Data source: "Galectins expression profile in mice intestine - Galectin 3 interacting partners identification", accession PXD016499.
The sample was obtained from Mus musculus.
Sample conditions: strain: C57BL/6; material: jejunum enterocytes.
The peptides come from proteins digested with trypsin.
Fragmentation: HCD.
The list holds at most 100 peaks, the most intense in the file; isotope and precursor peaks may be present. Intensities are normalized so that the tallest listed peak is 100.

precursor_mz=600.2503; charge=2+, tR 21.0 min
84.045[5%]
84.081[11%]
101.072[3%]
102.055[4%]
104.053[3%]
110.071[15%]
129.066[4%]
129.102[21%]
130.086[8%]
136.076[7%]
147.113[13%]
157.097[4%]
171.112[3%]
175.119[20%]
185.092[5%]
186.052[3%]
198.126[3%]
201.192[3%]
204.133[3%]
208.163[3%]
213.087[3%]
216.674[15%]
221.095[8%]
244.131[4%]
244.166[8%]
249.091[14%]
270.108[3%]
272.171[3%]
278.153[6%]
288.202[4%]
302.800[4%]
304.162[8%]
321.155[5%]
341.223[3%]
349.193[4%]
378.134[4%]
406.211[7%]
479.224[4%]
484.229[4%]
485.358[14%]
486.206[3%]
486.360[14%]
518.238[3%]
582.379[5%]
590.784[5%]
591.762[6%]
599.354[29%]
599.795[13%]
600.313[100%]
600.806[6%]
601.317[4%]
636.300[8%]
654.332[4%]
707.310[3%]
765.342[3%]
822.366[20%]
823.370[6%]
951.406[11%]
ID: M[+15.9949]TEGETEGAMK
ID confidence: secure, 99%
Mods: oxidation on M1
Theoretical neutral mass: 1198.4846 Da
Precursor error: +1.2 ppm
Bond coverage: 8 of 10
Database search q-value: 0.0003
Species: Mus musculus
Order not fixed by the main ion series: M1-T2, T6-E7
Ion assignments:
y1: 147.113
y2: 278.153
y3: 349.193
y4: 406.211
y6: 636.300
y7: 765.342
y8: 822.366
y9: 951.406
b2: 249.091
b3: 378.134
y1-H2O: 129.102
y1-NH3: 130.086
b2-CH4SO: 185.092
a2: 221.095
immonium E-H2O: 84.045
immonium K-NH3: 84.081
immonium E: 102.055
immonium M: 104.053
y8 13C: 823.370